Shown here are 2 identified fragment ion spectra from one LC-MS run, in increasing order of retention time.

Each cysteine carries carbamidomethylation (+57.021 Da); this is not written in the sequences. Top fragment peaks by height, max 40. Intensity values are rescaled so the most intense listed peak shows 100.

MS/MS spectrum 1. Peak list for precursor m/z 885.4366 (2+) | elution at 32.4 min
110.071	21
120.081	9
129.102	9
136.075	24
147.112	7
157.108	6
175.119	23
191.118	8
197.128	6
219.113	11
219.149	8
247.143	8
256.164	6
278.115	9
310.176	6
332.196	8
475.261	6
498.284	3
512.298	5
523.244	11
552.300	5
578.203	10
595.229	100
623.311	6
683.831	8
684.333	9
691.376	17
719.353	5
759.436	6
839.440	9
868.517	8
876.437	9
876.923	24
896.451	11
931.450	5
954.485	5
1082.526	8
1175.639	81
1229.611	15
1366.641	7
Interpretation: AFIAHFQDNLHSVNR isolated at M+1 (90%)
Order not shown by the fragments: A1-F2, N9-H11, S12-N14
What each peak is: 175.12 (y1 +R) | 475.26 (y4 +SVN) | 839.44 (y7 +NLH) | 954.49 (y8 +D) | 1082.53 (y9 +Q) | 1229.61 (y10 +F) | 1366.64 (y11 +H) | 683.83 (y11^2+) | 719.35 (y12^2+ +A) | 219.11 (b2 +AF) | 332.20 (b3 +I) | 157.11 (y1-H2O) | 191.12 (a2) | 876.44 (prec-NH3^2+) | 110.07 (imm H) | 120.08 (imm F) | 684.33 (y11^2+ isotope)

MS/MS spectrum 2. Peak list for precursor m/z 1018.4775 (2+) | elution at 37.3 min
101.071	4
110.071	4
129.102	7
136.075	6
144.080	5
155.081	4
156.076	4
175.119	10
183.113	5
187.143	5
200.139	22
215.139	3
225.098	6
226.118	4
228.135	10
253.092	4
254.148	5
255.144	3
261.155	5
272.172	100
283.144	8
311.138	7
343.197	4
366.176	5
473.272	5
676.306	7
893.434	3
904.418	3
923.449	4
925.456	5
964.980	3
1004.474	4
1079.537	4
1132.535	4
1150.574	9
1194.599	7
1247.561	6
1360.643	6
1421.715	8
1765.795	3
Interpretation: YFLN[+0.9840]HIDQTTTWQDPR (90%)
Error: -1.5 ppm
Order not shown by the fragments: Y1-F2, L3-H5, T9-D14
What each peak is: 175.12 (y1 +R) | 272.17 (y2 +P) | 1004.47 (y8) | 1132.54 (y9 +Q) | 1247.56 (y10 +D) | 1360.64 (y11 +I) | 311.14 (b2 +YF) | 676.31 (b5 +LN[+0.9840]H) | 904.42 (b7 +ID) | 255.14 (y2-NH3) | 283.14 (a2) | 225.10 (N[+0.9840]H-CO internal) | 253.09 (N[+0.9840]H internal) | 366.18 (LN[+0.9840]H internal) | 101.07 (imm Q) | 110.07 (imm H) | 136.08 (imm Y)

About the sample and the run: Species of origin: Homo sapiens. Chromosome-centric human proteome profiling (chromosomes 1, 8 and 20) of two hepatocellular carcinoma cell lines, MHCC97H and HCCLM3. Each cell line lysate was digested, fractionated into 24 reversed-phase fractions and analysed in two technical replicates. Conditions of this sample: run type: fraction series; strain: MHCC97H; material: cells; health: hepatocellular carcinoma; method: Q Exactive, data-dependent LC-MS/MS. Fragmentation was done with HCD.